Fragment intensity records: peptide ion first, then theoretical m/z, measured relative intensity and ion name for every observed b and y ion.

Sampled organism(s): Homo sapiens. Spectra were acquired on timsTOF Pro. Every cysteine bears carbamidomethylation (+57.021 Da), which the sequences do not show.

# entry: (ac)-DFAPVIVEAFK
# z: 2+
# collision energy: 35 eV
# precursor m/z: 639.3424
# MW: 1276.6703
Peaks
294.181 38.60 "y2"
305.113 48.24 "b2"
365.218 82.47 "y3"
376.150 57.91 "b3"
494.261 44.73 "y4"
572.271 23.68 "b5"
593.329 38.60 "y5"
706.413 54.39 "y6"
805.482 34.20 "y7"
902.535 100.00 "y8"
973.572 35.96 "y9"

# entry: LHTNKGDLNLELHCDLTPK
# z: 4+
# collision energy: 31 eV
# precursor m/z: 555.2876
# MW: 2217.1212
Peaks
244.166 64.84 "y2"
251.150 100.00 "b2"
326.182 51.37 "b6^2+"
345.213 95.95 "y3"
440.238 90.53 "b8^2+"
458.297 59.47 "y4"
492.253 90.53 "y8^2+"
573.324 66.21 "y5"
594.336 82.42 "b5"
613.316 62.16 "y10^2+"
733.355 55.42 "y6"
766.384 62.16 "b7"
870.414 60.79 "y7"
879.468 32.42 "b8"
880.923 60.79 "b15^2+"
933.973 78.37 "y16^2+"
1106.595 32.42 "b10"

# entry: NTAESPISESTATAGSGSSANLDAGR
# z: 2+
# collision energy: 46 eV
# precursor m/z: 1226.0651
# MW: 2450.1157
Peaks
303.178 100.00 "y3"
418.204 46.51 "y4"
503.210 47.68 "b5"
531.289 55.81 "y5"
645.331 48.83 "y6"
713.346 43.02 "b7"
716.369 24.41 "y7"
800.378 13.95 "b8"
803.401 54.64 "y8"
890.433 34.89 "y9"
947.454 47.68 "y10"
1034.486 41.87 "y11"
1091.508 24.41 "y12"
1162.545 24.41 "y13"
1188.538 26.73 "b12"
1263.592 26.73 "y14"
1334.630 24.41 "y15"
1360.623 23.25 "b14"
1417.644 63.96 "b15"
1435.677 44.19 "y16"

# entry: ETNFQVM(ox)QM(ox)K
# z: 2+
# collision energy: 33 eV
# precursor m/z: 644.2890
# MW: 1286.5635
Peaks
231.098 41.46 "b2"
294.148 58.54 "y2"
345.140 31.62 "b3"
422.207 36.28 "y3"
492.209 14.50 "b4"
569.242 41.97 "y4"
620.267 26.42 "b5"
668.311 100.00 "y5"
719.336 33.67 "b6"
796.369 42.48 "y6"
943.438 20.20 "y7"
1057.480 19.69 "y8"

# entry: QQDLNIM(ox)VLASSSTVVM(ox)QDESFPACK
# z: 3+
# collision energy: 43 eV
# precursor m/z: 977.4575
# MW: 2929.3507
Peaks
307.143 8.50 "y2"
372.151 9.00 "b3"
378.181 15.00 "y3"
475.233 100.00 "y4"
485.235 14.00 "b4"
599.278 12.50 "b5"
614.752 12.50 "y10^2+"
622.302 13.24 "y5"
664.286 11.25 "y11^2+"
709.334 10.00 "y6"
712.362 5.50 "b6"
764.345 5.25 "y13^2+"
838.376 36.50 "y7"
851.377 10.25 "y15^2+"
859.398 13.50 "b7"
953.403 8.75 "y8"
958.466 18.01 "b8"
986.953 9.75 "y18^2+"
1071.550 14.50 "b9"
1081.462 6.00 "y9"
1142.587 11.25 "b10"
1228.497 27.00 "y10"
1229.620 16.50 "b11"
1316.651 8.50 "b12"
1327.566 7.50 "y11"
1403.683 10.50 "b13"
1702.868 9.50 "b16"

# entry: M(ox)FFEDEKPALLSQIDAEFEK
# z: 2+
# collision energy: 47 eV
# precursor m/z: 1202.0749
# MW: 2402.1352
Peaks
423.224 73.88 "y3"
442.180 60.21 "b3"
623.304 89.79 "y5"
686.249 57.96 "b5"
738.330 44.31 "y6"
815.292 23.86 "b6"
851.415 46.58 "y7"
943.387 69.34 "b7"
1066.505 56.84 "y9"
1111.476 40.92 "b9"
1292.673 100.00 "y11"
1460.763 55.66 "y13"
1665.819 12.50 "b14"

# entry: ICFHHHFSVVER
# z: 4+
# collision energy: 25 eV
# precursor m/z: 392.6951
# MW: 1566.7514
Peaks
274.122 22.12 "b2"
304.162 100.00 "y2"
403.230 93.80 "y3"
421.190 46.02 "b3"
437.233 69.04 "y7^2+"
502.298 38.94 "y4"
505.762 43.36 "y8^2+"
558.249 19.47 "b4"
574.291 9.74 "y9^2+"
589.330 52.20 "y5"
695.308 44.24 "b5"
736.399 53.08 "y6"
832.367 10.62 "b6"
873.458 46.90 "y7"
1010.517 8.85 "y8"

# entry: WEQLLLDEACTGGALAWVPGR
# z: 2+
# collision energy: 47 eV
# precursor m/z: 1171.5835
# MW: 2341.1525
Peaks
232.140 75.34 "y2"
329.193 100.00 "y3"
428.262 76.61 "y4"
444.188 61.04 "b3"
614.341 90.92 "y5"
670.356 70.12 "b5"
685.378 33.76 "y6"
869.499 72.71 "y8"
1084.590 15.59 "y11"

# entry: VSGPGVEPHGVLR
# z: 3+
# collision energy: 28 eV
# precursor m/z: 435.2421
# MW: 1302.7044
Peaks
288.203 32.69 "y2"
291.180 30.71 "y5^2+"
339.706 51.61 "y6^2+"
387.271 33.98 "y3"
398.203 28.10 "b5"
444.293 36.60 "y4"
482.272 52.93 "y9^2+"
530.799 36.60 "y10^2+"
559.309 43.80 "y11^2+"
581.352 35.30 "y5"
678.405 100.00 "y6"
807.447 46.41 "y7"
906.516 18.96 "y8"
963.537 28.10 "y9"
1060.590 16.99 "y10"

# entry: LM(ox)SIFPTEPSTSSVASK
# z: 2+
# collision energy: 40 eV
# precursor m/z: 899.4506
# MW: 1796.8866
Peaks
261.127 91.02 "b2"
348.159 29.49 "b3"
461.243 98.73 "b4"
608.311 100.00 "b5"
679.362 14.10 "y7"
806.412 61.52 "b7"
863.447 62.84 "y9"
935.454 12.82 "b8"
1093.537 74.37 "y11"
1190.590 84.62 "y12"
1337.658 41.02 "y13"